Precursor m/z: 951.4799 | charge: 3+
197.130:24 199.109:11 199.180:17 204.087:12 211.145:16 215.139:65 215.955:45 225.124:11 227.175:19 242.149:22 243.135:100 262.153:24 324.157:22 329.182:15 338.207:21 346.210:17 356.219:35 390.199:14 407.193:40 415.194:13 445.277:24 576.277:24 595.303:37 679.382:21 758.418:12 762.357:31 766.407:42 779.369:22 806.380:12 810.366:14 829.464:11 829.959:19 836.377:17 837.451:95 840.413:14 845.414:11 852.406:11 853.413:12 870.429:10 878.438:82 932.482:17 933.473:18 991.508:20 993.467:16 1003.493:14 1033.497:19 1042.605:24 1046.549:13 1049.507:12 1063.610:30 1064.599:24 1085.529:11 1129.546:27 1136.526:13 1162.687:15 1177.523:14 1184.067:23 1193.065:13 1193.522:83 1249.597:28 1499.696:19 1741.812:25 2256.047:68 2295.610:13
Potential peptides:
1) EIILQSALEIDQPDHFLQWWNEK [high, 90%]
Calculated monoisotopic mass: 2851.4181 Da | Bond coverage: 9 of 22 | Protein's organism: Danio rerio | Residues the ladder does not order: E1-I2, L4-Q5, S6-A7, L8-Q12, P13-F16, L17-Q18, N21-K23
Peaks accounted for:
a2	215.139
b2-H2O	225.124
b2	243.135
internal-LQS	329.182
b3-H2O	338.207
b3	356.219
y3	390.199
y4	576.277
y5	762.357
y7	1003.493
y16++	1049.507
y19-NH3++	1184.067
y11	1499.696
y18	2256.047

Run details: The sample material stems from Danio rerio. The protein sample was treated with trypsin for digestion. Measurements were performed with Q Exactive HF as the instrument. Processing: isotope clusters collapsed and converted to charge 1; other peaks left as measured.